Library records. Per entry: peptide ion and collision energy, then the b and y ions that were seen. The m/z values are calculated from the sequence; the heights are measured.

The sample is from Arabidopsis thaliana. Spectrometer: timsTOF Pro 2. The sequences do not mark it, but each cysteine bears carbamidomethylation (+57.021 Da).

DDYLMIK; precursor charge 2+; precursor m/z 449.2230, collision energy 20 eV
[260.197, 695] [y2] [391.237, 463] [y3] [394.124, 437] [b3] [504.321, 1000] [y4] [507.209, 516] [b4] [638.249, 484] [b5] [667.385, 558] [y5] [782.412, 411] [y6]

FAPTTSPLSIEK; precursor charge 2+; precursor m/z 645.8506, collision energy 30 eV
[686.408, 400] [y6] [773.440, 1000] [y7] [874.488, 517] [y8] [975.536, 417] [y9] [1072.589, 825] [y10] [1144.589, 733] [b11]

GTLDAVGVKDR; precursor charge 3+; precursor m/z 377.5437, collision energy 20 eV
[418.241, 422] [y3] [430.235, 669] [y8++] [486.777, 646] [y9++] [517.309, 1000] [y4] [557.293, 207] [b6] [574.331, 554] [y5] [673.399, 438] [y6] [744.436, 223] [y7]
[859.463, 239] [y8]

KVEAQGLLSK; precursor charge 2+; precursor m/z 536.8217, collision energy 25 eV
[357.213, 776] [b3] [517.334, 1000] [y5] [645.393, 734] [y6] [716.430, 623] [y7] [726.414, 602] [b7] [839.499, 762] [b8] [845.473, 755] [y8] [926.531, 413] [b9]
[944.541, 210] [y9]

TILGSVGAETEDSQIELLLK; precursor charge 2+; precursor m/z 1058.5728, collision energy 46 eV
[215.139, 743] [b2] [328.223, 325] [b3] [373.281, 498] [y3] [472.277, 225] [b5] [486.365, 253] [y4] [571.345, 414] [b6] [615.408, 193] [y5] [628.366, 1000] [b7]
[699.404, 269] [b8] [828.446, 189] [b9] [929.494, 193] [b10] [943.582, 273] [y8] [1058.536, 554] [b11] [1058.609, 161] [y9] [1187.652, 418] [y10] [1288.699, 418] [y11]
[1417.742, 36] [y12] [1488.779, 458] [y13] [1545.801, 317] [y14]

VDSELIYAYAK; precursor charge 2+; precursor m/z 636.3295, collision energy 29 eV
[302.135, 795] [b3] [452.250, 672] [y4] [544.261, 688] [b5] [615.314, 1000] [y5] [728.398, 795] [y6] [841.482, 254] [y7] [891.446, 492] [b8] [1057.556, 328] [y9]
[1172.583, 615] [y10]

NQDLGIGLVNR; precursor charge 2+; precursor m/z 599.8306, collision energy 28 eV
[358.136, 645] [b3] [388.230, 652] [y3] [558.336, 897] [y5] [671.420, 555] [y6] [728.441, 1000] [y7] [841.525, 419] [y8] [956.552, 632] [y9]

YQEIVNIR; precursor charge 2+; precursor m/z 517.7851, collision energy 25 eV
[292.129, 426] [b2] [402.246, 479] [y3] [421.172, 511] [b3] [501.314, 453] [y4] [614.398, 700] [y5] [743.441, 1000] [y6] [871.500, 242] [y7]

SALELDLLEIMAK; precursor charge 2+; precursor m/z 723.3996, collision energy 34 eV
[462.274, 930] [y4] [591.317, 884] [y5] [629.314, 732] [b6] [817.485, 1000] [y7] [855.482, 291] [b8] [932.512, 663] [y8] [1045.596, 988] [y9] [1174.639, 326] [y10]

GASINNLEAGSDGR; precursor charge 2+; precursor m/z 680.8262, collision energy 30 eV
[434.199, 773] [y4] [491.221, 792] [y5] [557.268, 642] [b6] [562.258, 1000] [y6] [691.301, 896] [y7] [804.385, 821] [y8] [918.428, 773] [y9] [1032.470, 906] [y10]

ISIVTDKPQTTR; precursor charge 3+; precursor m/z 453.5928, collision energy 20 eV
[423.227, 1000] [y7++] [473.751, 990] [y8++] [579.828, 817] [y10++] [602.326, 502] [y5] [623.344, 738] [y11++] [730.421, 817] [y6] [845.448, 325] [y7] [946.495, 314] [y8]
[1045.564, 440] [y9]

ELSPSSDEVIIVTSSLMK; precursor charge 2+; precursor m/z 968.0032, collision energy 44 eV
[427.219, 404] [b4] [478.269, 614] [y4] [666.349, 263] [y6] [765.417, 886] [y7] [878.502, 605] [y8] [944.421, 921] [b9] [991.586, 869] [y9] [1090.654, 456] [y10]
[1170.589, 281] [b11] [1421.756, 623] [y13] [1508.788, 1000] [y14]

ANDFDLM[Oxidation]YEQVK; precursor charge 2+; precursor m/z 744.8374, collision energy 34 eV
[246.181, 783] [y2] [301.114, 1000] [b3] [503.282, 420] [y4] [563.210, 539] [b5] [813.381, 539] [y6] [926.465, 790] [y7] [1041.492, 986] [y8] [1188.561, 70] [y9]